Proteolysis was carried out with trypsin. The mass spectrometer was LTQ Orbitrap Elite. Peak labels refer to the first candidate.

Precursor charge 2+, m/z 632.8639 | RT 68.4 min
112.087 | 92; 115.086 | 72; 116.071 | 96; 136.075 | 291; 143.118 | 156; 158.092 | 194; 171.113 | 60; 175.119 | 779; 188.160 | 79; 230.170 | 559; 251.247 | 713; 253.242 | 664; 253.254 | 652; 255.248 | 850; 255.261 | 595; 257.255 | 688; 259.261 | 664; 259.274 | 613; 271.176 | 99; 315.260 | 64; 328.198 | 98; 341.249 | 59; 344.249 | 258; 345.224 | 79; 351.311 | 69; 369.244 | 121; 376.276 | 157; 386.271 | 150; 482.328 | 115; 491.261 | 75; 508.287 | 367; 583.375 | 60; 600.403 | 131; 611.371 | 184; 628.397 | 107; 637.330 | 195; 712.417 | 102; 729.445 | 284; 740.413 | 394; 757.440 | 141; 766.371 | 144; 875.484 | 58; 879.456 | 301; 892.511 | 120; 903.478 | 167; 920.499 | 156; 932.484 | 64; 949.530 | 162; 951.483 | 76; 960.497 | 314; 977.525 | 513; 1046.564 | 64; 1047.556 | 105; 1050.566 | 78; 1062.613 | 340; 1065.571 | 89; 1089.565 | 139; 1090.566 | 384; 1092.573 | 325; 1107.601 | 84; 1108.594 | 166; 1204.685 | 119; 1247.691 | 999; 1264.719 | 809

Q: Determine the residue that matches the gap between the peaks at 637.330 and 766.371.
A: The observed gap, 129.041, agrees with the residue mass of glutamate (E), 129.043.

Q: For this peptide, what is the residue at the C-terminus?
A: That is arginine (R).

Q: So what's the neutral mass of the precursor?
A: Using (m/z − 1.00728) × 2, the mass is 1263.713 Da.

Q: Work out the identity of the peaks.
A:
imm R-NH3: 112.087
imm Y: 136.075
y1-NH3+: 158.092
y1+: 175.119
tag ion: 230.170
y2-NH3+: 271.176
y3-NH3+: 328.198
y3+: 345.224
b1+: 386.271
b2-NH3+: 482.328
y4-NH3+: 491.261
y4+: 508.287
a3+: 600.403
b3-NH3+: 611.371
b3+: 628.397
y5+: 637.330
a4+: 729.445
b4-NH3+: 740.413
b4+: 757.440
y6+: 766.371
y7+: 879.456
a5+: 892.511
b5-NH3+: 903.478
b5+: 920.499
a6+: 949.530
b6-NH3+: 960.497
b6+: 977.525
prec+: 1264.719

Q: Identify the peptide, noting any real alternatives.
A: (tmt)-RIEEYGIR
ID confidence: near certain
Other contenders: none

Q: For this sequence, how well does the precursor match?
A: The mass error is -0.5 ppm, as the calculated m/z is 632.8642.

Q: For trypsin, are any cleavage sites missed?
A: n = 1; after R1.